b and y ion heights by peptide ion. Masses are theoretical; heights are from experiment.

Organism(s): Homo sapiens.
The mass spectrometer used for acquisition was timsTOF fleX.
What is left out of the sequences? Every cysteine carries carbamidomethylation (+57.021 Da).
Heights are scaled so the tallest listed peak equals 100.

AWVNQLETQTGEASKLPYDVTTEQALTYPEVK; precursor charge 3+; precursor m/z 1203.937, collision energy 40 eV
472.28, 88 y4
635.34, 66 y5
712.38, 63 b6
736.39, 39 y6
849.47, 55 y7
878.95, 55 b16^2
927.46, 89 y16^2
1070.53, 46 b9
1116.05, 57 b20^2
1127.09, 81 y20^2
1217.10, 33 b22^2
1385.20, 100 y25^2
1488.24, 74 b27^2
1570.29, 41 y28^2

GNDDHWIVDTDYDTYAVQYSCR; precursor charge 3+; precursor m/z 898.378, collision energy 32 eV
335.15, 35 y2
422.18, 47 y3
523.74, 57 y8^2
539.18, 35 b5
574.26, 49 y9^2
577.25, 54 b10^2
585.24, 93 y4
631.78, 33 y10^2
634.76, 31 b11^2
713.30, 99 y5
713.31, 100 y11^2
716.29, 48 b12^2
773.81, 56 b13^2
812.37, 28 y6
821.35, 85 y13^2
824.33, 64 b14^2
838.35, 50 b7
878.86, 32 y14^2
883.41, 80 y7
905.86, 28 b15^2
928.39, 39 y15^2
937.42, 26 b8
941.38, 75 b16^2
990.92, 70 b17^2
1046.47, 14 y8
1052.44, 36 b9
1054.95, 66 b18^2
1136.48, 48 b19^2
1147.52, 49 y9
1179.99, 57 b20^2
1262.55, 25 y10
1268.52, 26 b11

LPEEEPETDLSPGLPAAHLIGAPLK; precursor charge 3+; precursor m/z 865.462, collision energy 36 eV
357.25, 53 y3
424.77, 58 y8^2
469.23, 24 b4
544.33, 100 y11^2
598.27, 25 b5
598.39, 23 y6
600.88, 63 y12^2
677.91, 45 y14^2
721.43, 43 y15^2
824.37, 27 b7
835.49, 59 y17^2
848.54, 19 y8
919.57, 12 y9
925.41, 27 b8
999.06, 35 y20^2
1040.44, 43 b9
1063.58, 54 y21^2
1087.66, 25 y11
1128.10, 58 y22^2
1153.53, 63 b10
1240.56, 13 b11
1354.82, 20 y14
1394.63, 41 b13

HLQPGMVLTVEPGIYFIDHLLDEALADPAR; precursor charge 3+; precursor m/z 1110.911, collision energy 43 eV
343.21, 26 y3
379.21, 50 b3
642.36, 74 y6
664.32, 59 b6
680.36, 100 b13^2
763.39, 55 b7
842.44, 53 y8
977.52, 32 b9
986.51, 79 y17^2
1076.59, 28 b10
1183.63, 21 y11
1205.63, 64 b11
1399.73, 27 y25^2
1476.76, 97 y27^2
1494.76, 45 b27^2